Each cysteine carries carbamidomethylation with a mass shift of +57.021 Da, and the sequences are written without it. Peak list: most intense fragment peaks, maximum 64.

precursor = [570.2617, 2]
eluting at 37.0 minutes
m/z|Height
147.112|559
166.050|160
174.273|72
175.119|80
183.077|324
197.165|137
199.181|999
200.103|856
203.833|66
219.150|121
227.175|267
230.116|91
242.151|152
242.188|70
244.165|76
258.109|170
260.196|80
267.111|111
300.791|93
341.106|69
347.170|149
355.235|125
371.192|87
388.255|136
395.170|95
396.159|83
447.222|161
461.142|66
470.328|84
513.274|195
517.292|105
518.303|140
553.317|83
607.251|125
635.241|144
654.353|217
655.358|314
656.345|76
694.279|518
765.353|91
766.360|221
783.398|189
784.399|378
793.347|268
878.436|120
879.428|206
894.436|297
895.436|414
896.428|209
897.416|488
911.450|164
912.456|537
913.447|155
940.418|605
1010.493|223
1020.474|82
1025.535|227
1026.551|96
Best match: AQFVSCGQDK 99%
Modified residues: only the fixed ones | Precursor mass error: +1.0 ppm | Intensity explained: 29% | Backbone bonds with an ion: 6 of 9 | Protein: Echinoderm microtubule-associated protein-like 2 (Eml2, Q6P6T4) | Residues: 390-399 | Residues the ladder does not order: A1-Q2, G7-D9
What each peak is: 147.112: y_1, 183.077: b_2-NH3, 200.103: b_2, 347.170: b_3, 447.222: y_4, 461.142: int CGQD, 607.251: y_5, 694.279: y_6, 793.347: y_7, 940.418: y_8

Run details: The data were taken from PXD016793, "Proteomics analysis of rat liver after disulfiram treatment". Sampled organism(s): Rattus norvegicus. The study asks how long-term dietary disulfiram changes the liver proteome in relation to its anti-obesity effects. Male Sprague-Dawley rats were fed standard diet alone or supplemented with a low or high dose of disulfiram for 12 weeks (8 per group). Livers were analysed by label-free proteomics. Sample conditions: strain: Sprague-Dawley; material: liver; treatment: none (standard diet alone); dose: 0 mg/kg body weight; medium: standard diet; time: 12 weeks. Protein cleavage by trypsin. Peptides were fragmented with HCD and the spectra were recorded on Q Exactive.